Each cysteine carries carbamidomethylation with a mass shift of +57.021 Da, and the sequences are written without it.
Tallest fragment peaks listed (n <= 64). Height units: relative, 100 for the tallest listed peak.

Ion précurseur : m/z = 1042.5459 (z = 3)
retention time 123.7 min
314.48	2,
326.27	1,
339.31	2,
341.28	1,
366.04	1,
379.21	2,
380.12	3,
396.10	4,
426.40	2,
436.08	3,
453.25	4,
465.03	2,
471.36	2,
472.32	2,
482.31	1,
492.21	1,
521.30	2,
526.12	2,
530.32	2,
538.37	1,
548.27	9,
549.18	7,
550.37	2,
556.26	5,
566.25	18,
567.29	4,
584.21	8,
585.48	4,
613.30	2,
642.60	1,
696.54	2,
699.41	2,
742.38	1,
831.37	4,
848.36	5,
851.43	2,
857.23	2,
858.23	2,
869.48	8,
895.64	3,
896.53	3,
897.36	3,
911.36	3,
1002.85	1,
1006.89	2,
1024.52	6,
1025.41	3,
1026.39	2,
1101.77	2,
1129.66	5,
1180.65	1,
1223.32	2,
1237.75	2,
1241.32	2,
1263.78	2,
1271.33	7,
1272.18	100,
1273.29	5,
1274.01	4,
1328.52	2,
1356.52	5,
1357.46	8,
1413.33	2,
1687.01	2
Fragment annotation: 1223.32 -> y24(2+), 1328.52 -> y26(2+), 1413.33 -> y28(2+), 471.36 -> b6, 584.21 -> b7, 869.48 -> b10, 548.27 -> b12(2+), 396.10 -> b5-H2O, 453.25 -> b6-H2O, 566.25 -> b7-H2O, 567.29 -> b7-H2O iso1
Candidates:
1. GSVGIGIPGMPETEDGTLYAANVPAASGKPLR (prob. 0.90)
Error: +9.5 ppm
Species: Escherichia coli

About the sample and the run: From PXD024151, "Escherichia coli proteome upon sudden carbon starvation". organism=Escherichia coli. Experimental condition: material: cells. enzyme=trypsin. The peptide ions were fragmented by CID; the mass spectrometer was LTQ Orbitrap Elite. Expect fragment mass errors of up to 0.5 m/z.